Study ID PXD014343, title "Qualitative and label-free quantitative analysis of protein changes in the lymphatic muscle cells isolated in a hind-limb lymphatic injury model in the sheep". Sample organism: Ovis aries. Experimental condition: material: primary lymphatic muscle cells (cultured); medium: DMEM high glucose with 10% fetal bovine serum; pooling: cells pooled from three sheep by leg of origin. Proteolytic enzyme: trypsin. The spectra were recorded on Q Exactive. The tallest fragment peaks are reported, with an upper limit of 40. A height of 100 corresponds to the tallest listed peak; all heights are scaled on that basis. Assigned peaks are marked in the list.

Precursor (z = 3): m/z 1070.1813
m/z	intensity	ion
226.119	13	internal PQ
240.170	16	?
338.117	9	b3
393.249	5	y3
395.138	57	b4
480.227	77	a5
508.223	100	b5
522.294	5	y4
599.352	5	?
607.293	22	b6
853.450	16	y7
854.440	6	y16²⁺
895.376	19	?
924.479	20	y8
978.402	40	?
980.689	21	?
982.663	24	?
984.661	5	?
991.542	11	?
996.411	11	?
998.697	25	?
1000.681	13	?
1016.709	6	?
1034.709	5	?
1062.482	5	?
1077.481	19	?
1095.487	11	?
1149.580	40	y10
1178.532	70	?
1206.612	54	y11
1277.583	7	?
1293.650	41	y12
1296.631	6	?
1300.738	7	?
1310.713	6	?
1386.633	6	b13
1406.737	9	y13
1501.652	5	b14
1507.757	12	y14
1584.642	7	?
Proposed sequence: C(pyrocam)PPGIVPAC(cam)HNSIDTVTISGPQASMLEFVK
Match confidence: 0.70
Neutral mass: 3207.522 Da